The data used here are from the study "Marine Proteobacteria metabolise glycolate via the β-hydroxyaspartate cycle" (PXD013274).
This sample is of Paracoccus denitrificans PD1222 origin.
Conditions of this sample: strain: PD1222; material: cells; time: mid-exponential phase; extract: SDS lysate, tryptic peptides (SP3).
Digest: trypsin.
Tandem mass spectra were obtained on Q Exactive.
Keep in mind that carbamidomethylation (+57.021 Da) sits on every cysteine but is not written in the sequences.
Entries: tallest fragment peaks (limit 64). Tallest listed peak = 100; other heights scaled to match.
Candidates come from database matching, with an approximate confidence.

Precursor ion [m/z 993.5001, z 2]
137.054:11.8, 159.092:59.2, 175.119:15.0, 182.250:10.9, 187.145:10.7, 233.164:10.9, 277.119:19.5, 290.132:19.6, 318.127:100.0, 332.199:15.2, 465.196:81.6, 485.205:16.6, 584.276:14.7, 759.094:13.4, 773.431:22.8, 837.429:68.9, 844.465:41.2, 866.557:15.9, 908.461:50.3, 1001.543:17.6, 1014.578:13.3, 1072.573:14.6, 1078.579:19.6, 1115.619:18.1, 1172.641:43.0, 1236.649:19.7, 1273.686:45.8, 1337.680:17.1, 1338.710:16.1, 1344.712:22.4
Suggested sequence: MWFLATGTGIAPFASLM(+15.99)R (90%)
PTMs: oxidation on M17 | Theoretical neutral mass: 1984.9903 Da | Intensity explained: 77% | Cleavages seen: 8 of 17 | Protein's organism: Paracoccus denitrificans | Residues whose order the peaks leave open: M1-W2, L4-A5, G7-T8, G9-I10, P12-M17
Ion assignments: [(159.092, "imm. W"), (175.119, "y1"), (290.132, "a2"), (318.127, "b2"), (332.199, "int FLA"), (465.196, "b3"), (773.431, "y7-CH4SO"), (837.429, "y7"), (844.465, "y8-CH4SO"), (908.461, "y8"), (1014.578, "y10-CH4SO"), (1078.579, "y10"), (1115.619, "y11-CH4SO"), (1172.641, "y12-CH4SO"), (1236.649, "y12"), (1273.686, "y13-CH4SO"), (1337.680, "y13")]